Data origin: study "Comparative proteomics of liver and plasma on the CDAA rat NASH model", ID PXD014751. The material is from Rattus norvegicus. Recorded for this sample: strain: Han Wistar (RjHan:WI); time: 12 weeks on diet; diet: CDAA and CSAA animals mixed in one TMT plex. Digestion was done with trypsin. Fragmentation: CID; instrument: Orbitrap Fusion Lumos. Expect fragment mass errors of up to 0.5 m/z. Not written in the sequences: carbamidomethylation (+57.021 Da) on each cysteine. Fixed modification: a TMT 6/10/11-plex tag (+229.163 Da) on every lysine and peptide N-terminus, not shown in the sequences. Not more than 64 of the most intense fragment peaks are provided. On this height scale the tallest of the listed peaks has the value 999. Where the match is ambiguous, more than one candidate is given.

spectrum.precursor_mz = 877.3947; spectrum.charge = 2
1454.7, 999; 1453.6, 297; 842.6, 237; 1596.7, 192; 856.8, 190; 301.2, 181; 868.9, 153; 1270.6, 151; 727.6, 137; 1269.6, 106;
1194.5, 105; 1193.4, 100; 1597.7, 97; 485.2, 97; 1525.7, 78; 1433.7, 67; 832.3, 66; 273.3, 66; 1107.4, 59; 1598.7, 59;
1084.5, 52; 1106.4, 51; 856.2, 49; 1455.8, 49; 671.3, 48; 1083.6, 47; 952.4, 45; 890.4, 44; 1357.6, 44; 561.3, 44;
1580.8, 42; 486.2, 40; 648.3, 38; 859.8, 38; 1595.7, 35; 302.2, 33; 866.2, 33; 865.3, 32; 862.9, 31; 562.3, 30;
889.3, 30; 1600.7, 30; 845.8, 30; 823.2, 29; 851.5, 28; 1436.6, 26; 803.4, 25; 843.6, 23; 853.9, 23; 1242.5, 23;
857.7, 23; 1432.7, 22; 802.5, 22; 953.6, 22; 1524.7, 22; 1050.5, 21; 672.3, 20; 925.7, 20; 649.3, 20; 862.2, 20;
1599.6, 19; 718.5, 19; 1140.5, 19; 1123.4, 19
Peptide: APYSGCSMGEYFR
Certainty: high, 99%
Other possibilities: n/a
Modified residues: only the fixed ones
Elemental formula: C74[13C]4H113N18[15N]O23S2
Monoisotopic mass: 1752.7803 Da
Mass error: -3.1 ppm
Share of listed intensity explained: 31%
Cleavages seen: 9 of 12
Peptide ends: one end was not made by the enzyme
Stretches of unproven order: P2-Y3, G5-C6, F12-R13
Ions assigned: 273.3: a1, 301.2: b1, 485.2: y3, 486.2: y3 isotope, 561.3: b3, 648.3: b4, 649.3: b4 isotope, 671.3: y5, 672.3: y5 isotope, 727.6: y12 2+, 802.5: y6, 865.3: b6, 889.3: y7, 952.4: b7, 953.6: b7 isotope, 1083.6: b8, 1106.4: y9, 1140.5: b9, 1193.4: y10, 1269.6: b10, 1432.7: b11, 1436.6: y12-NH3, 1453.6: y12